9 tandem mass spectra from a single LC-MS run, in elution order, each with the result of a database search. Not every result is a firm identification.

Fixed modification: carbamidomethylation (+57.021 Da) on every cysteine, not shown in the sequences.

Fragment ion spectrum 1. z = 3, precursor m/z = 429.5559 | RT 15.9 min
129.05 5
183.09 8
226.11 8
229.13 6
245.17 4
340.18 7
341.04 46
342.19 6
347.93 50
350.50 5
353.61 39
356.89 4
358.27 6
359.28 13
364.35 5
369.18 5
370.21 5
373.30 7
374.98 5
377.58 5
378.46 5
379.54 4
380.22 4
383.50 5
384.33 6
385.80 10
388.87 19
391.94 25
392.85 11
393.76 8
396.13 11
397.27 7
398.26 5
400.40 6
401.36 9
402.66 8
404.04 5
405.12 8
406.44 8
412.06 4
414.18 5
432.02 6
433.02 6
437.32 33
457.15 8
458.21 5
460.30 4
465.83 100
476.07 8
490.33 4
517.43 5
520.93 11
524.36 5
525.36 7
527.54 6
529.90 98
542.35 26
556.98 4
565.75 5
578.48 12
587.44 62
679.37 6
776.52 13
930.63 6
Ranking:
1) LDKGPPHQQE[-18.0106]R	0.80
Observed mass: 1285.646 Da
Peaks accounted for:
129.05 5 ?
183.09 8 ?
226.11 8 ?
229.13 6 b2
245.17 4 ?
340.18 7 ?
341.04 46 ?
342.19 6 ?
347.93 50 ?
350.50 5 ?
353.61 39 y9+++
356.89 4 ?
358.27 6 ?
359.28 13 ?
364.35 5 ?
369.18 5 ?
370.21 5 ?
373.30 7 b7++
374.98 5 ?
377.58 5 ?
378.46 5 ?
379.54 4 ?
380.22 4 ?
383.50 5 ?
384.33 6 ?
385.80 10 ?
388.87 19 y6++
391.94 25 y10+++
392.85 11 ?
393.76 8 ?
396.13 11 b4-H2O or y3-H2O
397.27 7 ?
398.26 5 ?
400.40 6 ?
401.36 9 ?
402.66 8 ?
404.04 5 ?
405.12 8 ?
406.44 8 ?
412.06 4 ?
414.18 5 ?
432.02 6 ?
433.02 6 ?
437.32 33 y7++ or b8++
457.15 8 ?
458.21 5 ?
460.30 4 ?
465.83 100 y8++
476.07 8 ?
490.33 4 ?
517.43 5 ?
520.93 11 y9-H2O++
524.36 5 ?
525.36 7 ?
527.54 6 ?
529.90 98 y9++
542.35 26 y4
556.98 4 b10++
565.75 5 ?
578.48 12 y10-H2O++
587.44 62 y10++
679.37 6 y5
776.52 13 y6
930.63 6 y8

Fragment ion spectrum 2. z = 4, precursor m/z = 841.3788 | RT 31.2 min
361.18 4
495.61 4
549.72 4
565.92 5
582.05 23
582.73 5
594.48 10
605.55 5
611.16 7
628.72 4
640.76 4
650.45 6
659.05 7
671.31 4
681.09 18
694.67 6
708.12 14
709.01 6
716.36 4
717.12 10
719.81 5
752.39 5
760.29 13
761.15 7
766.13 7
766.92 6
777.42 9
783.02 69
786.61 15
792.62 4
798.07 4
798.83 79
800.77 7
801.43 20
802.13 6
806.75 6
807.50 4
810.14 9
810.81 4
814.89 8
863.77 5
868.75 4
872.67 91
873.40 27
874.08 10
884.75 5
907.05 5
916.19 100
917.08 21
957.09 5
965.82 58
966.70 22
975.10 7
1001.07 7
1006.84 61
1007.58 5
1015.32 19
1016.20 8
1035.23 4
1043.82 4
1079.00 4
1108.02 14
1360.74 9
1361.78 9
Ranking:
1) QSEPNSM[+15.9949]DKNGQVVSPQSAPACAENKN[+0.9840]DVSR selected as M+1	0.45
2) QSEPNSM[+15.9949]DKNGQVVSPQSAPACAEN[+0.9840]KNDVSR selected as M+1	0.25
3) QSEPNSM[+15.9949]DKN[+0.9840]GQVVSPQSAPACAENKNDVSR selected as M+1	0.15
Observed mass: 3361.486 Da (M+1 peak)
Peaks accounted for (best match):
361.18 4 y3
495.61 4 ?
549.72 4 ?
565.92 5 ?
582.05 23 ?
582.73 5 ?
594.48 10 ?
605.55 5 ?
611.16 7 ?
628.72 4 ?
640.76 4 ?
650.45 6 ?
659.05 7 ?
671.31 4 ?
681.09 18 ?
694.67 6 ?
708.12 14 ?
709.01 6 ?
716.36 4 b13++
717.12 10 y13++
719.81 5 ?
752.39 5 ?
760.29 13 y14++
761.15 7 ?
766.13 7 ?
766.92 6 ?
777.42 9 y22+++
783.02 69 ?
786.61 15 ?
792.62 4 ?
798.07 4 ?
798.83 79 ?
800.77 7 ?
801.43 20 ?
802.13 6 ?
806.75 6 ?
807.50 4 ?
810.14 9 ?
810.81 4 ?
814.89 8 ?
863.77 5 ?
868.75 4 ?
872.67 91 y16++
873.40 27 ?
874.08 10 ?
884.75 5 ?
907.05 5 ?
916.19 100 y17++
917.08 21 ?
957.09 5 ?
965.82 58 y18++ or b18++
966.70 22 ?
975.10 7 ?
1001.07 7 ?
1006.84 61 y28+++
1007.58 5 ?
1015.32 19 b9-H2O or y19++
1016.20 8 ?
1035.23 4 ?
1043.82 4 ?
1079.00 4 ?
1108.02 14 y21++
1360.74 9 ?
1361.78 9 ?

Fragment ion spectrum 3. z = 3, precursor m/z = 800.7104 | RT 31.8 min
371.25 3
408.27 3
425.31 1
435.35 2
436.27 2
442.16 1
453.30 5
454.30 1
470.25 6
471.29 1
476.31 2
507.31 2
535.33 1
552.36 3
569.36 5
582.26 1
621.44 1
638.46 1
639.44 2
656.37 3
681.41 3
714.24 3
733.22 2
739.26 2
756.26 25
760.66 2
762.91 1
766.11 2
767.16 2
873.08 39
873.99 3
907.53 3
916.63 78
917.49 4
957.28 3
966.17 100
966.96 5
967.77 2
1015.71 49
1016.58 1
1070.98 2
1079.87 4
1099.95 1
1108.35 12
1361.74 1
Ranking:
1) NAGQVVSPQSAPACAENKN[+0.9840]DVSR	0.45
2) NAGQVVSPQSAPACAEN[+0.9840]KNDVSR	0.40
Localization is not certain.
Observed mass: 2399.109 Da
Peaks accounted for (best match):
371.25 3 b4
408.27 3 ?
425.31 1 ?
435.35 2 ?
436.27 2 ?
442.16 1 ?
453.30 5 b5-NH3
454.30 1 b5-NH3 M+1
470.25 6 b5
471.29 1 b5 M+1
476.31 2 ?
507.31 2 ?
535.33 1 ?
552.36 3 b6-NH3
569.36 5 b6
582.26 1 ?
621.44 1 ?
638.46 1 ?
639.44 2 b7-NH3
656.37 3 b7
681.41 3 y12++
714.24 3 ?
733.22 2 ?
739.26 2 y21+++
756.26 25 ?
760.66 2 y14++
762.91 1 ?
766.11 2 ?
767.16 2 ?
873.08 39 y16++
873.99 3 ?
907.53 3 y17-H2O++
916.63 78 y17++
917.49 4 ?
957.28 3 ?
966.17 100 y18++
966.96 5 ?
967.77 2 ?
1015.71 49 y19++
1016.58 1 ?
1070.98 2 ?
1079.87 4 y20++
1099.95 1 ?
1108.35 12 y21++
1361.74 1 ?

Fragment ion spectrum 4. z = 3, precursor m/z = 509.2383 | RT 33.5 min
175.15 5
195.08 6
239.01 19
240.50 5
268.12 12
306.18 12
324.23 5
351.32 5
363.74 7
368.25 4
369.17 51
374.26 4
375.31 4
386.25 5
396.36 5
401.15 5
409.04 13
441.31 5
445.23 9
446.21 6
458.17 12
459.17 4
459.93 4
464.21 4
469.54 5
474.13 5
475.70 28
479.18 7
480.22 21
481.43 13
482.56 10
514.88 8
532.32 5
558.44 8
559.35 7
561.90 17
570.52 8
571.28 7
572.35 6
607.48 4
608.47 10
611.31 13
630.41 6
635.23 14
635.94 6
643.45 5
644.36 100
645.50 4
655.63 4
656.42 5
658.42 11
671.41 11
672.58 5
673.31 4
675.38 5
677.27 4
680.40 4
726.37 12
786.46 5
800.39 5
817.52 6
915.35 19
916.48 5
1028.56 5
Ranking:
1) THFEK[+27.9949]EDLEGHR	0.85
Modifications: formylation on K5 | Molecular formula: C65H96N20O23 | Monoisotopic mass: 1524.6957 Da | Mass error: -1.7 ppm | Observed mass: 1524.693 Da
Peaks accounted for:
175.15 5 y1
195.08 6 ?
239.01 19 b2
240.50 5 ?
268.12 12 ?
306.18 12 y5++ or b7+++
324.23 5 ?
351.32 5 ?
363.74 7 y6++
368.25 4 b3-H2O
369.17 51 y3
374.26 4 ?
375.31 4 ?
386.25 5 b3
396.36 5 ?
401.15 5 ?
409.04 13 ?
441.31 5 ?
445.23 9 ?
446.21 6 ?
458.17 12 b7++
459.17 4 ?
459.93 4 ?
464.21 4 ?
469.54 5 ?
474.13 5 ?
475.70 28 y11+++
479.18 7 ?
480.22 21 y4-H2O
481.43 13 ?
482.56 10 ?
514.88 8 b8++
532.32 5 ?
558.44 8 ?
559.35 7 ?
561.90 17 y9-H2O++
570.52 8 b9-H2O++ or y9++
571.28 7 ?
572.35 6 ?
607.48 4 ?
608.47 10 ?
611.31 13 y5
630.41 6 ?
635.23 14 y10-H2O++
635.94 6 ?
643.45 5 ?
644.36 100 y10++
645.50 4 ?
655.63 4 ?
656.42 5 ?
658.42 11 ?
671.41 11 b5
672.58 5 b5 M+1
673.31 4 ?
675.38 5 ?
677.27 4 ?
680.40 4 ?
726.37 12 y6
786.46 5 ?
800.39 5 b6
817.52 6 ?
915.35 19 b7
916.48 5 b7 M+1
1028.56 5 b8

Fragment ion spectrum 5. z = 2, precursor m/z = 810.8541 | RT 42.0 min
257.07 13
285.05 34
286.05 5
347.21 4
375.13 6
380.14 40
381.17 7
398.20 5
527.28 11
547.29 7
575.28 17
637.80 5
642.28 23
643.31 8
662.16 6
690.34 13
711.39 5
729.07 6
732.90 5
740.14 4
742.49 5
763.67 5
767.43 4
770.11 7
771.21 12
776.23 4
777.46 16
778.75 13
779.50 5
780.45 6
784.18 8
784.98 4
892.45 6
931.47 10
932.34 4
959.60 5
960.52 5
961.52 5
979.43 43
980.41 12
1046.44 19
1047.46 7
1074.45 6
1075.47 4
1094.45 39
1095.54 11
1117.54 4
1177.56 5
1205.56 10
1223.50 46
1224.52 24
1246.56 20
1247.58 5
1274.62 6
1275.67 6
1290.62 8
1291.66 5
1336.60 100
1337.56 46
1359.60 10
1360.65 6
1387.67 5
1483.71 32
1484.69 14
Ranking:
1) HFLEDSSDDAELS[+27.9949]K	0.85
Modifications: formylation on S13 | Molecular formula: C68H101N17O29 | Monoisotopic mass: 1619.6951 Da | Mass error: -0.9 ppm | Observed mass: 1619.694 Da
Peaks accounted for:
257.07 13 a2
285.05 34 b2
286.05 5 ?
347.21 4 ?
375.13 6 y3
380.14 40 b3-H2O
381.17 7 ?
398.20 5 b3
527.28 11 b4
547.29 7 ?
575.28 17 y5
637.80 5 ?
642.28 23 b5
643.31 8 b5 M+1
662.16 6 ?
690.34 13 y6
711.39 5 b6-H2O
729.07 6 ?
732.90 5 ?
740.14 4 ?
742.49 5 y13++
763.67 5 ?
767.43 4 ?
770.11 7 ?
771.21 12 ?
776.23 4 ?
777.46 16 ?
778.75 13 ?
779.50 5 ?
780.45 6 ?
784.18 8 ?
784.98 4 ?
892.45 6 y8
931.47 10 b8
932.34 4 b8 M+1
959.60 5 ?
960.52 5 ?
961.52 5 y9-H2O
979.43 43 y9
980.41 12 y9 M+1
1046.44 19 b9
1047.46 7 b9 M+1
1074.45 6 ?
1075.47 4 ?
1094.45 39 y10
1095.54 11 y10 M+1
1117.54 4 b10
1177.56 5 ?
1205.56 10 y11-H2O
1223.50 46 y11
1224.52 24 y11 M+1
1246.56 20 b11
1247.58 5 b11 M+1
1274.62 6 ?
1275.67 6 ?
1290.62 8 ?
1291.66 5 ?
1336.60 100 y12
1337.56 46 y12 M+1
1359.60 10 b12
1360.65 6 b12 M+1
1387.67 5 ?
1483.71 32 y13
1484.69 14 y13 M+1

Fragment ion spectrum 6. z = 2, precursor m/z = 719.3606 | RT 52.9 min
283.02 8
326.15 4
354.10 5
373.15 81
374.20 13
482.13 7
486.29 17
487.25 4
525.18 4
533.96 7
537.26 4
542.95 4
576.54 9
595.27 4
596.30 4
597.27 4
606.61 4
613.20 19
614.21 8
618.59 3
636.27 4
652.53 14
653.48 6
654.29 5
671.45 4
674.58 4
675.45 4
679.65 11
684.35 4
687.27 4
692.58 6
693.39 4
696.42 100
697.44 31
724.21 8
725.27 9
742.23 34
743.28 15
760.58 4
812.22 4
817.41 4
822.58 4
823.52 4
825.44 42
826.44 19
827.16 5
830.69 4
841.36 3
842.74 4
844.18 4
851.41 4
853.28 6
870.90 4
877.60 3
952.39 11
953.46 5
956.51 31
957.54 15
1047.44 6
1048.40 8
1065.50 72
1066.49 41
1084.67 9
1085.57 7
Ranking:
1) D[-18.0106]QGAQMEPLLPTR	0.85
Modifications: dehydration on D1 | Molecular formula: C61H100N18O20S | Monoisotopic mass: 1436.7082 Da | Mass error: -1.1 ppm | Observed mass: 1436.707 Da
Peaks accounted for:
283.02 8 b3
326.15 4 a4
354.10 5 b4
373.15 81 y3
374.20 13 y3 M+1
482.13 7 b5
486.29 17 y4
487.25 4 y4 M+1
525.18 4 ?
533.96 7 ?
537.26 4 ?
542.95 4 ?
576.54 9 ?
595.27 4 b6-H2O
596.30 4 ?
597.27 4 ?
606.61 4 ?
613.20 19 b6
614.21 8 b6 M+1
618.59 3 ?
636.27 4 ?
652.53 14 ?
653.48 6 ?
654.29 5 ?
671.45 4 ?
674.58 4 ?
675.45 4 ?
679.65 11 ?
684.35 4 ?
687.27 4 ?
692.58 6 ?
693.39 4 ?
696.42 100 y6
697.44 31 y6 M+1
724.21 8 b7-H2O
725.27 9 b7-NH3
742.23 34 b7
743.28 15 b7 M+1
760.58 4 ?
812.22 4 ?
817.41 4 ?
822.58 4 ?
823.52 4 ?
825.44 42 y7
826.44 19 y7 M+1
827.16 5 ?
830.69 4 ?
841.36 3 ?
842.74 4 ?
844.18 4 ?
851.41 4 ?
853.28 6 ?
870.90 4 ?
877.60 3 ?
952.39 11 b9
953.46 5 b9 M+1
956.51 31 y8
957.54 15 y8 M+1
1047.44 6 b10-H2O
1048.40 8 b10-NH3
1065.50 72 b10
1066.49 41 b10 M+1
1084.67 9 y9
1085.57 7 y9 M+1

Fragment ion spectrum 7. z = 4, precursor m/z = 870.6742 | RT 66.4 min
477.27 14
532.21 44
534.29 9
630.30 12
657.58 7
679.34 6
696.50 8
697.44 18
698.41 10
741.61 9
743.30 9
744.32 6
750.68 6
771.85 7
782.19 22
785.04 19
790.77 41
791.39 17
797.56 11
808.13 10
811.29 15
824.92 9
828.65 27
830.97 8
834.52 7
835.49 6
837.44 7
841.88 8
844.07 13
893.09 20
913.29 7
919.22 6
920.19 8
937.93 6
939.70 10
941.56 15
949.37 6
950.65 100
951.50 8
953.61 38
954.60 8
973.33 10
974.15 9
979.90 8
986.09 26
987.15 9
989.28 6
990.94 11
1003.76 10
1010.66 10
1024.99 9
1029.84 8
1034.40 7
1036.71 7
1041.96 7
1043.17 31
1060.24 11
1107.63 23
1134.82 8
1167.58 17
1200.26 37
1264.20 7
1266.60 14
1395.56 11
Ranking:
1) [+27.9949]-ISENYSDKSDVENADESSSSILKPLISPAAER	0.35
2) ISENYSDKS[+27.9949]DVENADESSSSILKPLISPAAER	0.15
3) ISENYS[+27.9949]DKSDVENADESSSSILKPLISPAAER	0.15
4) IS[+27.9949]ENYSDKSDVENADESSSSILKPLISPAAER	0.15
Localization is not certain.
Observed mass: 3478.668 Da
Peaks accounted for (best match):
477.27 14 y9++
532.21 44 ?
534.29 9 ?
630.30 12 y6
657.58 7 ?
679.34 6 ?
696.50 8 ?
697.44 18 ?
698.41 10 ?
741.61 9 y14++
743.30 9 y7
744.32 6 ?
750.68 6 ?
771.85 7 y22+++
782.19 22 ?
785.04 19 y15++
790.77 41 b14++
791.39 17 ?
797.56 11 ?
808.13 10 ?
811.29 15 ?
824.92 9 ?
828.65 27 y16++
830.97 8 ?
834.52 7 ?
835.49 6 ?
837.44 7 b7
841.88 8 ?
844.07 13 ?
893.09 20 y17++
913.29 7 ?
919.22 6 ?
920.19 8 ?
937.93 6 ?
939.70 10 ?
941.56 15 ?
949.37 6 y27+++
950.65 100 y18++
951.50 8 ?
953.61 38 y9
954.60 8 y9 M+1
973.33 10 ?
974.15 9 ?
979.90 8 ?
986.09 26 y19++
987.15 9 ?
989.28 6 ?
990.94 11 b18-H2O++
1003.76 10 y28+++
1010.66 10 ?
1024.99 9 ?
1029.84 8 ?
1034.40 7 ?
1036.71 7 ?
1041.96 7 ?
1043.17 31 y20++
1060.24 11 ?
1107.63 23 y21++
1134.82 8 ?
1167.58 17 b10
1200.26 37 b22++
1264.20 7 b23++
1266.60 14 b11
1395.56 11 b12

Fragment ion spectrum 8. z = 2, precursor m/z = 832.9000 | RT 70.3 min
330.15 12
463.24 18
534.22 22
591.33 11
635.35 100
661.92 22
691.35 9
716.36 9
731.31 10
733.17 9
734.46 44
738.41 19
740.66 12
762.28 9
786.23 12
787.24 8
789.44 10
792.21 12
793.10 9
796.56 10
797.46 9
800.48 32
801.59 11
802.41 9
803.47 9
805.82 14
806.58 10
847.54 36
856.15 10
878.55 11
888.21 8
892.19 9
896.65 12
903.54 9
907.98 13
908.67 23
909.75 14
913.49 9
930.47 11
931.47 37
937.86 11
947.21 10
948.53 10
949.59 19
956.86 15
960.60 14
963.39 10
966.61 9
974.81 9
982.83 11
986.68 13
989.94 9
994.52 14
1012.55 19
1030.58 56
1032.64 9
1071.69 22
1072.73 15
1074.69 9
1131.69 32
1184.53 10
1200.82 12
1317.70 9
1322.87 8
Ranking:
1) [+27.9949]-TAM[+15.9949]WGNLLVTADNSK	0.70
2) T[+27.9949]AM[+15.9949]WGNLLVTADNSK	0.15
Localization is not certain.
Observed mass: 1663.785 Da
Peaks accounted for (best match):
330.15 12 b3-H2O
463.24 18 y4
534.22 22 b4 or y5
591.33 11 b5
635.35 100 y6
661.92 22 ?
691.35 9 ?
716.36 9 y7-H2O
731.31 10 ?
733.17 9 ?
734.46 44 y7
738.41 19 ?
740.66 12 ?
762.28 9 ?
786.23 12 ?
787.24 8 ?
789.44 10 ?
792.21 12 ?
793.10 9 ?
796.56 10 ?
797.46 9 ?
800.48 32 b7-H2O
801.59 11 b7-H2O M+1
802.41 9 ?
803.47 9 ?
805.82 14 ?
806.58 10 ?
847.54 36 y8
856.15 10 ?
878.55 11 ?
888.21 8 ?
892.19 9 ?
896.65 12 ?
903.54 9 ?
907.98 13 ?
908.67 23 ?
909.75 14 ?
913.49 9 b8-H2O
930.47 11 ?
931.47 37 b8
937.86 11 ?
947.21 10 ?
948.53 10 ?
949.59 19 ?
956.86 15 ?
960.60 14 y9
963.39 10 ?
966.61 9 ?
974.81 9 ?
982.83 11 ?
986.68 13 ?
989.94 9 ?
994.52 14 ?
1012.55 19 b9-H2O
1030.58 56 b9
1032.64 9 ?
1071.69 22 ?
1072.73 15 ?
1074.69 9 y10
1131.69 32 y11
1184.53 10 ?
1200.82 12 ?
1317.70 9 y12 or b12
1322.87 8 ?

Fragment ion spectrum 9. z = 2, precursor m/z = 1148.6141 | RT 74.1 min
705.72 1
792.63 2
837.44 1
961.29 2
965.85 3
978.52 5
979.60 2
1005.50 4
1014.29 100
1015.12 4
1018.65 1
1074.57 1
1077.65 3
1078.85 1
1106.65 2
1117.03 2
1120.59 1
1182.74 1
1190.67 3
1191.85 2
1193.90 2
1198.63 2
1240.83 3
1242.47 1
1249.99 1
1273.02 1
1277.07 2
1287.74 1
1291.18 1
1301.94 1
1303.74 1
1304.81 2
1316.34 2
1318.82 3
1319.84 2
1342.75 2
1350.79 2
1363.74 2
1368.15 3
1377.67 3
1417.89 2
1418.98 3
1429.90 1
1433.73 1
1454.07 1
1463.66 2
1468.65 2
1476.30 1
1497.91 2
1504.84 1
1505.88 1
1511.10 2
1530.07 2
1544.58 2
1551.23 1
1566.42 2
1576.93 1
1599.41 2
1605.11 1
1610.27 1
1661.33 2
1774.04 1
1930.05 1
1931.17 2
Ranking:
1) [+27.9949]-KIPPGAEASNILVGELEFLDR	0.20
2) K[+27.9949]IPPGAEASNILVGELEFLDR	0.15
Localization is not certain.
Observed mass: 2295.214 Da
Peaks accounted for (best match):
705.72 1 ?
792.63 2 ?
837.44 1 ?
961.29 2 ?
965.85 3 y18++
978.52 5 y8
979.60 2 y8 M+1
1005.50 4 ?
1014.29 100 y19++
1015.12 4 ?
1018.65 1 ?
1074.57 1 ?
1077.65 3 y9
1078.85 1 y9 M+1
1106.65 2 ?
1117.03 2 ?
1120.59 1 ?
1182.74 1 ?
1190.67 3 y10
1191.85 2 ?
1193.90 2 ?
1198.63 2 ?
1240.83 3 ?
1242.47 1 ?
1249.99 1 ?
1273.02 1 ?
1277.07 2 ?
1287.74 1 ?
1291.18 1 ?
1301.94 1 ?
1303.74 1 ?
1304.81 2 ?
1316.34 2 ?
1318.82 3 b13
1319.84 2 b13 M+1
1342.75 2 ?
1350.79 2 ?
1363.74 2 ?
1368.15 3 ?
1377.67 3 ?
1417.89 2 y12
1418.98 3 y12 M+1
1429.90 1 ?
1433.73 1 ?
1454.07 1 ?
1463.66 2 ?
1468.65 2 ?
1476.30 1 ?
1497.91 2 ?
1504.84 1 ?
1505.88 1 ?
1511.10 2 ?
1530.07 2 ?
1544.58 2 ?
1551.23 1 ?
1566.42 2 ?
1576.93 1 ?
1599.41 2 ?
1605.11 1 ?
1610.27 1 ?
1661.33 2 ?
1774.04 1 ?
1930.05 1 ?
1931.17 2 ?

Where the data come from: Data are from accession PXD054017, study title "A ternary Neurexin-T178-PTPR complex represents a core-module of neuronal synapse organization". Species in the dataset: Mus musculus and Rattus norvegicus. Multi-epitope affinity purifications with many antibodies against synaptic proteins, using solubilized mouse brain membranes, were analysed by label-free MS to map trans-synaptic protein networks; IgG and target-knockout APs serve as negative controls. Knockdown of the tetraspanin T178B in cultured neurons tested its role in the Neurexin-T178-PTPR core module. Experimental condition: material: brain membrane fraction; treatment: affinity purification with anti-TAFA2; method: Orbitrap Elite, CID top10. Proteins were subjected to digestion with trypsin. Fragment ions were generated by CID. Fragment masses are of low resolution, good to about 0.5 m/z.